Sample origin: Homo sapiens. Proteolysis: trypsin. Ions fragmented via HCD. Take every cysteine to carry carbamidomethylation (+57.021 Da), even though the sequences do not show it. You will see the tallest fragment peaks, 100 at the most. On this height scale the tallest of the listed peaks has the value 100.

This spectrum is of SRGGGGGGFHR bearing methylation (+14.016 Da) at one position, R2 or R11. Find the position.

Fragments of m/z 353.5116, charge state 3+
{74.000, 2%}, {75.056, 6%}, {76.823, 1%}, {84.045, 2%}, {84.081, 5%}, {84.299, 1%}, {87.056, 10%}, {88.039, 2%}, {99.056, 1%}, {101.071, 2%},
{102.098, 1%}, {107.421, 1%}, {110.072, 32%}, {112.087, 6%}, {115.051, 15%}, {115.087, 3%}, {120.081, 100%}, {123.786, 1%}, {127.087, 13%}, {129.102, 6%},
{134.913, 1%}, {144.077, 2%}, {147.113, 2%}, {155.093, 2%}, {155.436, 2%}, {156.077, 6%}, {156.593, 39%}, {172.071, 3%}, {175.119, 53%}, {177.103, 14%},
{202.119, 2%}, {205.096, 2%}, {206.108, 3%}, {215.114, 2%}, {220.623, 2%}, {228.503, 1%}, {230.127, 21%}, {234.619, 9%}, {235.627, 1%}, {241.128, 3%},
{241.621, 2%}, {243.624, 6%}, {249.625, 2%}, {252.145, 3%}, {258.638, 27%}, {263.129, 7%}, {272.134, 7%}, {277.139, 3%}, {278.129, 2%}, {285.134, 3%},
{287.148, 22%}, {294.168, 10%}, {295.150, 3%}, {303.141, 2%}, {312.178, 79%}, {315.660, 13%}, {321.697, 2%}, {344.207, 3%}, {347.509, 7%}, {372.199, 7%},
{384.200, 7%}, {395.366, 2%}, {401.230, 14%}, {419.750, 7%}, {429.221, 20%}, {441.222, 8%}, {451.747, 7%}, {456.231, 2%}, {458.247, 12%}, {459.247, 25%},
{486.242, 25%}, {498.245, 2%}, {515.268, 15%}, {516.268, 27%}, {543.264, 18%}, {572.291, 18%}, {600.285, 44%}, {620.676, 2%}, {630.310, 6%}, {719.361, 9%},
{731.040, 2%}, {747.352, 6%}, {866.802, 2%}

The modification is located at R2, i.e. SR[+14.0157]GGGGGGFHR. y1 at 175.119, y2 at 312.178 and b8 at 600.285: consistent with R2, not with R11.

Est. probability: 98%
Ion assignments:
int GG-CO: 87.056
imm H: 110.072
imm R-NH3: 112.087
int GG: 115.051
imm F: 120.081
y2(2+): 156.593
int GGG: 172.071
y1: 175.119
int GF-CO: 177.103
int GF: 205.096
b5-H2O(2+): 206.108
b5(2+): 215.114
y3(2+): 230.127
b6-H2O(2+): 234.619
b2-NH3: 241.128
b6(2+): 243.624
y4(2+): 258.638
b7-H2O(2+): 263.129
b7(2+): 272.134
int FH: 285.134
y5(2+): 287.148
y2-H2O: 294.168
y2-NH3: 295.150
y2: 312.178
y6(2+): 315.660
parent-H2O(3+): 347.509
b4: 372.199
b5: 429.221
a6: 458.247
y3: 459.247
b6: 486.242
a7: 515.268
y4: 516.268
b7: 543.264
a8: 572.291
b8: 600.285
y6: 630.310
a9: 719.361
b9: 747.352